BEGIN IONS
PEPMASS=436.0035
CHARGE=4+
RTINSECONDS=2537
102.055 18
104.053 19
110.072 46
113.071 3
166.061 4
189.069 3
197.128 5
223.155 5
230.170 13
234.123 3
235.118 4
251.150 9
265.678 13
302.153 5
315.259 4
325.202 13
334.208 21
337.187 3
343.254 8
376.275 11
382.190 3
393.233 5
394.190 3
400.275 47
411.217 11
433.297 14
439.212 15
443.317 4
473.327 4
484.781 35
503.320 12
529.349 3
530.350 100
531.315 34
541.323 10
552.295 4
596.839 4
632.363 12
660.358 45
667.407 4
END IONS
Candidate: (+229.16)-IGMELGMIHPGK(+229.16)
ID confidence: high, 99%
Other candidates: n/a
Monoisotopic mass: 1739.9832 Da
Bond coverage: 9 of 11
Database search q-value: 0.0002
Precursor neutral mass: 1739.985 Da
Order taken from the database: G6-I8
Annotated peaks:
  376.28 y(1)
  433.30 y(2)
  530.35 y(3)
  265.68 y(3) 2+
  667.41 y(4)
  334.21 y(4) 2+
  484.78 y(7) 2+
  541.32 y(8) 2+
  343.25 b(1)
  400.28 b(2)
  531.32 b(3)
  660.36 b(4)
  596.84 y(9)-H2O 2+
  315.26 a(1)
  503.32 a(3)
  632.36 a(4)
  189.07 int(GM)
  223.16 int(IH-CO)
  235.12 int(HP)
  251.15 int(IH)
  302.15 int(LGM)
  382.19 int(MIH)
  439.21 int(GMIH)
  102.06 E immonium
  104.05 M immonium
  110.07 H immonium
  230.17 cleaved tag

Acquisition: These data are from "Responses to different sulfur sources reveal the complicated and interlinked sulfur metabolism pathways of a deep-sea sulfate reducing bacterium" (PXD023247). Sample origin: Oceanidesulfovibrio marinus. Experimental condition: run type: fraction series; strain: CS1; material: cells. Peptides were generated by digestion with trypsin. The instrument in this experiment was Q Exactive Plus; ions were fragmented by HCD.